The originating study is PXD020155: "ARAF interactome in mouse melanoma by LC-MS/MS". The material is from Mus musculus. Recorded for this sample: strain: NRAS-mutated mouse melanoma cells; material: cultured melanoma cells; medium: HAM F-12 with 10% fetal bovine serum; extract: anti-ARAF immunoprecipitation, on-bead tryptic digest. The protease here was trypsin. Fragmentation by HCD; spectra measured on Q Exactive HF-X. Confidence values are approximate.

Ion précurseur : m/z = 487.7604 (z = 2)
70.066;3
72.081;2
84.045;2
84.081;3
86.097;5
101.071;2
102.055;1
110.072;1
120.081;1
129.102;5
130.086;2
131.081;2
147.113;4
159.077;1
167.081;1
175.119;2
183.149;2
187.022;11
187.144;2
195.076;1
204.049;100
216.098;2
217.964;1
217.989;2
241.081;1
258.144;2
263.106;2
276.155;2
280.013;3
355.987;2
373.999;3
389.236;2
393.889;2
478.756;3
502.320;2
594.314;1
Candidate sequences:
1) QESQLLEK (prob. 0.90)
Mods: none
Elemental formula: C41H71N11O16
Calculated monoisotopic mass: 973.5080 Da
Error: -1.8 ppm
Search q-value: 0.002
Precursor neutral mass: 973.506 Da
Order not fixed by the main ion series: Q1-Q4
Ions assigned:
70.066;3 (n/a)
72.081;2 (n/a)
84.045;2 (imm E-18)
84.081;3 (imm K-17)
86.097;5 (imm L/I)
101.071;2 (a1)
102.055;1 (imm E)
110.072;1 (n/a)
120.081;1 (n/a)
129.102;5 (y1-18)
130.086;2 (y1-17)
131.081;2 (n/a)
147.113;4 (y1)
159.077;1 (n/a)
167.081;1 (n/a)
175.119;2 (n/a)
183.149;2 (n/a)
187.022;11 (n/a)
187.144;2 (n/a)
195.076;1 (n/a)
204.049;100 (n/a)
216.098;2 (n/a)
217.964;1 (n/a)
217.989;2 (n/a)
241.081;1 (b2-17)
258.144;2 (y2-18)
263.106;2 (n/a)
276.155;2 (y2)
280.013;3 (n/a)
355.987;2 (n/a)
373.999;3 (n/a)
389.236;2 (y3)
393.889;2 (n/a)
478.756;3 (prec-18^2+)
502.320;2 (y4)
594.314;1 (n/a)